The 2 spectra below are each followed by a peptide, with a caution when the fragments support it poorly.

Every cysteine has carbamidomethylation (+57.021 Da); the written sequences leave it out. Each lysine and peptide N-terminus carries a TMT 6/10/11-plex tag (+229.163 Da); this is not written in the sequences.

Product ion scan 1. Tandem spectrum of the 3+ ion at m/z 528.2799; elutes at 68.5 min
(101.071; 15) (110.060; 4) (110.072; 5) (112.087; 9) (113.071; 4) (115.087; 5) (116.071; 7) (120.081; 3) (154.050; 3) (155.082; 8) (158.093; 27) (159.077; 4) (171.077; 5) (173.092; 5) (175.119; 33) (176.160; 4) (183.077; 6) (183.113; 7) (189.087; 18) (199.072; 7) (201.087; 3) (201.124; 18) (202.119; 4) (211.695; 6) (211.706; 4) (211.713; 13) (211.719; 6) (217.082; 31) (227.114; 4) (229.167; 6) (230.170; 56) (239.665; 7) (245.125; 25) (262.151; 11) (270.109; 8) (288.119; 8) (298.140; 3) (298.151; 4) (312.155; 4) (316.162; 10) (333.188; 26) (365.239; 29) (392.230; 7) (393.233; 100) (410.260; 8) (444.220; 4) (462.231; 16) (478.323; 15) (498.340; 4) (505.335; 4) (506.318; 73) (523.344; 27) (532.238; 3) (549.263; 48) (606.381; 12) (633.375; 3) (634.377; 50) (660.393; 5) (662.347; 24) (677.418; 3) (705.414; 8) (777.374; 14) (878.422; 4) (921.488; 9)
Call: YIQATDLSEASR
Reliability: high, 99%
Share of listed intensity explained: 82%
Fragment matches: 175.119 y1 +R, 262.151 y2 +S, 333.188 y3 +A, 462.231 y4 +E, 549.263 y5 +S, 662.347 y6 +L, 777.374 y7 +D, 878.422 y8 +T, 393.233 b1 +Y, 506.318 b2 +I, 634.377 b3 +Q, 705.414 b4 +A, 921.488 b6 +TD, 158.093 y1-17, 245.125 y2-17, 316.162 y3-17, 444.220 y4-18, 532.238 y5-17, 365.239 a1, 478.323 a2, 606.381 a3, 677.418 a4, 155.082 int(AT-18), 159.077 int(AS), 173.092 int(AT), 183.077 int(EA-18), 183.113 int(LS-18), 189.087 int(TD-28), 199.072 int(TD-18), 201.087 int(EA), 201.124 int(LS), 217.082 int(TD), 270.109 int(ATD-18), 288.119 int(ATD), 101.071 immonium Q, 112.087 immonium R-17, 230.170 tag ion

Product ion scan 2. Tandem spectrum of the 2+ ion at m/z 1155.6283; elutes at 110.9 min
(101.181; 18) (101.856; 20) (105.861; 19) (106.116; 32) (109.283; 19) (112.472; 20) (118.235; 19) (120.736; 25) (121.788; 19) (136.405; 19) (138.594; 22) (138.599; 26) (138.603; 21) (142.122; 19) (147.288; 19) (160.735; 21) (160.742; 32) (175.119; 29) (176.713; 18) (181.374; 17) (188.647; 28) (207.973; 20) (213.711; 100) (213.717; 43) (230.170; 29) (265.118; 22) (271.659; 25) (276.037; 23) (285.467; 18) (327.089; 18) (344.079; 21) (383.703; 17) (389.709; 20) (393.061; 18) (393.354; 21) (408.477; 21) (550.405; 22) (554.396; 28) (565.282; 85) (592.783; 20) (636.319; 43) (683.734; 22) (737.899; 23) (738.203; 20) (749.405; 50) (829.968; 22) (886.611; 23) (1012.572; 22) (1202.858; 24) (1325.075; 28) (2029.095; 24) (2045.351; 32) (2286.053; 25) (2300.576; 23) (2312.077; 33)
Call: GYDALLNLVLDNTVEYLR
Reliability: low, 60%
Fragment matches: 175.119 y1 +R, 565.282 b3 +GYD, 636.319 b4 +A, 749.405 b5 +L, 230.170 tag ion

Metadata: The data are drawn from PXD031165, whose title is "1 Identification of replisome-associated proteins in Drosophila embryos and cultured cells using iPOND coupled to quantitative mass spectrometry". In terms of species, the sample is from Drosophila melanogaster. Sample conditions: material: whole embryos; time: 3-5 h after egg laying (post-MZT); extract: iPOND streptavidin pull-down of EdU-labelled nascent chromatin; multiplexed conditions: EdU pulse and thymidine chase replicates. Digestion: trypsin. The fragments were produced by HCD.